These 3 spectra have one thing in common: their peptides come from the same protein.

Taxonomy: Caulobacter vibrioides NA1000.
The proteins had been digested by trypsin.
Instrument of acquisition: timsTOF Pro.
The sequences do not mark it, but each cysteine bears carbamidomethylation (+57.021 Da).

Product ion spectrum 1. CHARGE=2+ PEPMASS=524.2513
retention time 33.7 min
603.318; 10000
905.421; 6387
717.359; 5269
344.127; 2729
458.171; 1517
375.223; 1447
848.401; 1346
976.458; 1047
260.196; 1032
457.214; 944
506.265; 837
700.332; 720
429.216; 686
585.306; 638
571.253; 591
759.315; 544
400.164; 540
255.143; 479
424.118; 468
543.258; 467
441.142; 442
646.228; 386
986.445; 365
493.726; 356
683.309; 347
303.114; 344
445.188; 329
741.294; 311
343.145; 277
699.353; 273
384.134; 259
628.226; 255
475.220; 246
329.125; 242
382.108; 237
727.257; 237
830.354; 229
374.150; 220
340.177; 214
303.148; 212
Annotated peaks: y2 +LK 260.196, y3 +D 375.223, y4 +M 506.265, y5 +P 603.318, y6 +N 717.359, y7 +M 848.401, y8 +G 905.421, y9 +A 976.458, b5 445.188, y5-H2O 585.306, y6-H2O 699.353, y6-NH3 700.332, internal-GMN 303.114, internal-MNP 343.145, internal-PMD 344.127, internal-AGMN 374.150, internal-GMNP 400.164, internal-PMDL 457.214, internal-NPMD 458.171
Possible sequences:
1. AAGMNPMDLK: high, 99%

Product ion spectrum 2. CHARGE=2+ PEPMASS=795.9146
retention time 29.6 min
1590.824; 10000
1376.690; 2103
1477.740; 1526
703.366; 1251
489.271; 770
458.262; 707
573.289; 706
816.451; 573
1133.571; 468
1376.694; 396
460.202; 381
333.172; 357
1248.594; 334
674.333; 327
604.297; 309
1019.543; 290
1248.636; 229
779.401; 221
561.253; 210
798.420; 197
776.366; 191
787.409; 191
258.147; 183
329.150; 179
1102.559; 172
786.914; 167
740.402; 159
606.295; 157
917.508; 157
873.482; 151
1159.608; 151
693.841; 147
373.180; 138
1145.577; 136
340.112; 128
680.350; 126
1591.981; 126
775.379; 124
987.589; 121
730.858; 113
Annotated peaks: y3 +GEK 333.172, y5 +GV 489.271, y6 +D 604.297, y7 +V 703.366, y8 +I 816.451, y9 +T 917.508, y11 +DT 1133.571, y12 +D 1248.594, y13 +K 1376.690, y14 +T 1477.740, b4 458.262, b5 +D 573.289, b6 +T 674.333, b7 +T 775.379, b10 +IVD 1102.559, y2-H2O 258.147, y8-H2O 798.420, y14-NH3(2+) 730.858, parent-H2O(2+) 786.914, parent-NH3(2+) 787.409, parent 1590.824, internal-TKDD 460.202
Possible sequences:
1. ITKDDTTIVDGVGEK: high, 99%

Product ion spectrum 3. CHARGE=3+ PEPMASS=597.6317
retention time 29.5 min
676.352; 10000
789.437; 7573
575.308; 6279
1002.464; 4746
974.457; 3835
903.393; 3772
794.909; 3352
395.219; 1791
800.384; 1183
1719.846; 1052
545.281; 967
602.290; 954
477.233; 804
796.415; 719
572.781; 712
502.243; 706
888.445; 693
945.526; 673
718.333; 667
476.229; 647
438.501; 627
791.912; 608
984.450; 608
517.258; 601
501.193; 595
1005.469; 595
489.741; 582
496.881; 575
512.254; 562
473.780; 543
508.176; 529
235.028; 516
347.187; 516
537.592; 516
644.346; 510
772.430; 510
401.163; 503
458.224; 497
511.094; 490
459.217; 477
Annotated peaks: y3 +EAK 347.187, y4 +E 476.229, y5 +V 575.308, y6 +T 676.352, y7 +I 789.437, y7(2+) 395.219, y9 +GV 945.526, y15(2+) 794.909, y16 +M 1719.846, b5 545.281, b6 +G 602.290, b9 +N(+0.98)EG 903.393, b10 +V 1002.464, y4-H2O 458.224, y4-NH3 459.217, b10-H2O 984.450, a10 974.457
Possible sequences:
1. AMDKVGN(+0.98)EGVITVEEAK: fairly high, 95%

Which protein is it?
Chaperonin GroEL (groEL, B8H163).

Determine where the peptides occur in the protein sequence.
AAGMNPMDLK (108-117), AMDKVGNEGVITVEEAK (165-181), ITKDDTTIVDGVGEK (325-339).

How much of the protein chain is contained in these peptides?
Residue count: 42 covered of 547 total (8%).